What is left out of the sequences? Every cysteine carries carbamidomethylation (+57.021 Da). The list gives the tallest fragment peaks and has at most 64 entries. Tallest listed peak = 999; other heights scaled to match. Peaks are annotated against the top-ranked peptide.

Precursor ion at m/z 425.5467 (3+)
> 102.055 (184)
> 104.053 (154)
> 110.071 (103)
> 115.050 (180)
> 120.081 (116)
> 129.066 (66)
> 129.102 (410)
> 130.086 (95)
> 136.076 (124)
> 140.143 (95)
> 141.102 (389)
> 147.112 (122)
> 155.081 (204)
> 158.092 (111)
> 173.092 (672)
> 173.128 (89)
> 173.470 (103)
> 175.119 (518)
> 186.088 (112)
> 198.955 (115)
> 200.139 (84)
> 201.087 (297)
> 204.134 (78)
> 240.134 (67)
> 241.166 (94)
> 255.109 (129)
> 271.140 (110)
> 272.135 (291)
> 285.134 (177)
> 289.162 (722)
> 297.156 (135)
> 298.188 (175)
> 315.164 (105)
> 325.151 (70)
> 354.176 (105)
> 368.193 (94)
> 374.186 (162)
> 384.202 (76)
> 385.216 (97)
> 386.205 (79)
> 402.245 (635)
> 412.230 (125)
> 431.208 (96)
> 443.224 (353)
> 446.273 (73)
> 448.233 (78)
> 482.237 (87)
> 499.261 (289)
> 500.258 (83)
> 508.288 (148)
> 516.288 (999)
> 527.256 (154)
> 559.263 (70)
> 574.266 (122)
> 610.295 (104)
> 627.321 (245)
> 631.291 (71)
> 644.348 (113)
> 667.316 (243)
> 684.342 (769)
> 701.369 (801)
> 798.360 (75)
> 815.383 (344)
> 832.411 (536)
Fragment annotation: 175.119 [y1+ +R], 289.162 [y2+ +N], 402.245 [y3+ +L], 516.288 [y4+ +N], 644.348 [y5+ +Q], 701.369 [y6+ +G], 832.411 [y7+ +M], 201.087 [b2+ +AE], 443.224 [b3+ +K[+114.0429]], 574.266 [b4+ +M], 631.291 [b5+ +G], 158.092 [y1-NH3+], 272.135 [y2-NH3+], 385.216 [y3-NH3+], 499.261 [y4-NH3+], 627.321 [y5-NH3+], 684.342 [y6-NH3+], 815.383 [y7-NH3+], 173.092 [a2+], 186.088 [GQ internal], 374.186 [K[+114.0429]M internal], 431.208 [K[+114.0429]MG internal], 559.263 [K[+114.0429]MGQ internal], 102.055 [immonium E], 104.053 [immonium M]
Candidates:
- AEK[+114.0429]MGQNLNR [confident]
Molecular formula: C50H87N19O18S
Calculated monoisotopic mass: 1273.6197 Da
Error: -1.1 ppm
Matched intensity: 64%
Source protein: Scaffold protein ILK (Ilk, O55222)
Residues: 152-161
Protein's organism: Mus musculus
Precursor neutral mass: 1273.618 Da
Order not shown by the fragments: A1-E2

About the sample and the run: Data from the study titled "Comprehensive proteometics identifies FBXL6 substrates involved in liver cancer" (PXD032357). This one is from Mus musculus. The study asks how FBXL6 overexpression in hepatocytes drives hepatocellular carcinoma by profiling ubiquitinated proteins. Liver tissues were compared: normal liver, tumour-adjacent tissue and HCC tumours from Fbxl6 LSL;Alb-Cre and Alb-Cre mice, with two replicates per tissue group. The sample: material: liver tissue; health: hepatocellular carcinoma. The proteins were cleaved with trypsin. Instrument: Orbitrap Fusion, HCD.